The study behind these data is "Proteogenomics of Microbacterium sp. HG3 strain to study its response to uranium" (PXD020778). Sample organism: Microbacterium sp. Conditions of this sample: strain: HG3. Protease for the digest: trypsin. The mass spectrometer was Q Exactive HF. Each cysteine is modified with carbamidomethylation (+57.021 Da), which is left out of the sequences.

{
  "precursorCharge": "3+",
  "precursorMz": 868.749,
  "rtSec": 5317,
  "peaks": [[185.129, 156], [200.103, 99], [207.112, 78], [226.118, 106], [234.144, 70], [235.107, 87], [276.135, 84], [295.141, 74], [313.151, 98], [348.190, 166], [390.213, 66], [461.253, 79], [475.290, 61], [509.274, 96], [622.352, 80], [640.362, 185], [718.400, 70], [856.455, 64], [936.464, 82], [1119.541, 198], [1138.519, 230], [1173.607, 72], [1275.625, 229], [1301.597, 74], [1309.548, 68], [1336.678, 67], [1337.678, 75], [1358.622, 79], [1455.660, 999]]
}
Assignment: PAGSLTLFSFQPGYSDSMKEAGWK
Confidence in the match: 0.90
Next best: n/a
Mods: none; Elemental formula: C119H174N28O36S; Calculated monoisotopic mass: 2603.2366 Da; Share of listed intensity explained: 73%; Bonds covered: 11 of 23; Residues the ladder does not order: P1-G3, L5-L7, F8-Q11, S15-D16, S17-M18, K19-E20, G22-K24
Peaks accounted for: 207.112 internal FS-28; 226.118 b_3; 235.107 internal FS; 276.135 internal FQ; 295.141 b_4-18; 313.151 b_4; 348.190 internal LFS; 390.213 y_3; 461.253 y_4; 475.290 internal LTLF; 509.274 b_6-18; 622.352 b_7-18; 640.362 b_7; 718.400 y_6; 856.455 b_9-18; 936.464 y_8; 1138.519 y_10; 1301.597 y_11; 1358.622 y_12; 1455.660 y_13